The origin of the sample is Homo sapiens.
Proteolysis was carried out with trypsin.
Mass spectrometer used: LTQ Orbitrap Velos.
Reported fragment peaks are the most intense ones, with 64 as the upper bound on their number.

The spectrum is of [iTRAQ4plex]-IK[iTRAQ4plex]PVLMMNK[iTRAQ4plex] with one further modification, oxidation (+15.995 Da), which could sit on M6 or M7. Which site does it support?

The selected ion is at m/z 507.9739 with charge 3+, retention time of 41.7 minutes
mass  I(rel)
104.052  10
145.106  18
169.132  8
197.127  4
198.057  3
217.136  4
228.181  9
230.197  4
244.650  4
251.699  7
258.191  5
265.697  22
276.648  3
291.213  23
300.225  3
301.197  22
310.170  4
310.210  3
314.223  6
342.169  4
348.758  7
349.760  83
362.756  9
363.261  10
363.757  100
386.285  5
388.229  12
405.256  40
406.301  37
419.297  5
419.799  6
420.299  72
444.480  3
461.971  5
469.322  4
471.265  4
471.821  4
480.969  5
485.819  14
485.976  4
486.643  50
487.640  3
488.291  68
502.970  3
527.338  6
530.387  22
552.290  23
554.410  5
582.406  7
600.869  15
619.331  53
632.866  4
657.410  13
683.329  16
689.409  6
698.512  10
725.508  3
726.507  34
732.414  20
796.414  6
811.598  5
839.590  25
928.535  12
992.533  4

The modification resides on M7; written in full, [iTRAQ4plex]-IK[iTRAQ4plex]PVLMM[Oxidation]NK[iTRAQ4plex]. When tested against y3^2+ at 276.648, b6^2+ at 485.819 and y3 at 552.290, the placement at M7 holds and the placement at M6 does not.

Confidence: 99%
Annotation: 104.052 immonium M, 145.106 cleaved tag, 169.132 internal PV-CO, 197.127 internal PV, 230.197 a1, 244.650 y3-CH4SO^2+, 258.191 b1, 265.697 b2^2+, 276.648 y3^2+, 291.213 y1, 310.170 y4-CH4SO^2+, 310.210 internal PVL, 314.223 b3^2+, 342.169 y4^2+, 363.757 b4^2+, 388.229 y2-NH3, 405.256 y2, 420.299 b5^2+, 469.322 internal K[iTRAQ4plex]PV, 485.819 b6^2+, 486.643 parent-CH4SO^3+, 488.291 y3-CH4SO, 530.387 b2, 552.290 y3, 582.406 internal K[iTRAQ4plex]PVL, 600.869 y8-CH4SO^2+, 619.331 y4-CH4SO, 632.866 y8^2+, 683.329 y4, 698.512 a4, 726.507 b4, 732.414 y5-CH4SO, 796.414 y5, 811.598 a5, 839.590 b5, 928.535 y7-CH4SO, 992.533 y7